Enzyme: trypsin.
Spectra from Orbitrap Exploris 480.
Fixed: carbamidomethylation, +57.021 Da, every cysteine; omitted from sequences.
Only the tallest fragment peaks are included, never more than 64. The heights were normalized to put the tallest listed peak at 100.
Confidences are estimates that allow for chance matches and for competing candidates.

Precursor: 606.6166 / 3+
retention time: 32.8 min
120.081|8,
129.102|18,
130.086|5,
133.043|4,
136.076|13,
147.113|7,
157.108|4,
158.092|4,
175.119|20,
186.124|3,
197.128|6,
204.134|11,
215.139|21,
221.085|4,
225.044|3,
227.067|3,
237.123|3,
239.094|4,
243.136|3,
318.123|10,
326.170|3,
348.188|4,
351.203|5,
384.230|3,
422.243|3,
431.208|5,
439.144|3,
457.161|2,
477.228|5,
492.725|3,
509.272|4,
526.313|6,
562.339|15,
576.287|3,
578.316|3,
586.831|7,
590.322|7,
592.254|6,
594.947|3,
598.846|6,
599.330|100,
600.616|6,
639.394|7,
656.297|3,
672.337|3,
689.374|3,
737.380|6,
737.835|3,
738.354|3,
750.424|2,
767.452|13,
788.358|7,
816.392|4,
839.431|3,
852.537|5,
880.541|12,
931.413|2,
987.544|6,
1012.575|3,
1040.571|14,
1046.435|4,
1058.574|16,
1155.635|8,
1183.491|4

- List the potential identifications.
    ELTYKHDDGSYSAFGK | 99%

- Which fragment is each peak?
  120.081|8 [immonium F],
129.102|18 [y1-H2O],
130.086|5 [y1-NH3],
133.043|4 [?],
136.076|13 [immonium Y],
147.113|7 [y1],
157.108|4 [?],
158.092|4 [?],
175.119|20 [?],
186.124|3 [y2-H2O],
197.128|6 [?],
204.134|11 [y2],
215.139|21 [a2],
221.085|4 [?],
225.044|3 [?],
227.067|3 [?],
237.123|3 [?],
239.094|4 [?],
243.136|3 [b2],
318.123|10 [?],
326.170|3 [b3-H2O],
348.188|4 [?],
351.203|5 [y3],
384.230|3 [?],
422.243|3 [y4],
431.208|5 [?],
439.144|3 [?],
457.161|2 [?],
477.228|5 [?],
492.725|3 [b8-H2O++],
509.272|4 [y5],
526.313|6 [?],
562.339|15 [?],
576.287|3 [?],
578.316|3 [?],
586.831|7 [?],
590.322|7 [?],
592.254|6 [y11++],
594.947|3 [?],
598.846|6 [?],
599.330|100 [?],
600.616|6 [prec-H2O+++],
639.394|7 [?],
656.297|3 [y12++],
672.337|3 [y6],
689.374|3 [?],
737.380|6 [?],
737.835|3 [y13++],
738.354|3 [?],
750.424|2 [?],
767.452|13 [?],
788.358|7 [y14++],
816.392|4 [y8],
839.431|3 [?],
852.537|5 [?],
880.541|12 [?],
931.413|2 [y9],
987.544|6 [?],
1012.575|3 [?],
1040.571|14 [?],
1046.435|4 [y10],
1058.574|16 [?],
1155.635|8 [?],
1183.491|4 [y11]

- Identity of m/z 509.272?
  The annotation at m/z 509.272 is y5, which stands for the last 5 residues (SAFGK), charge 1+.

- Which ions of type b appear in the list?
  b2.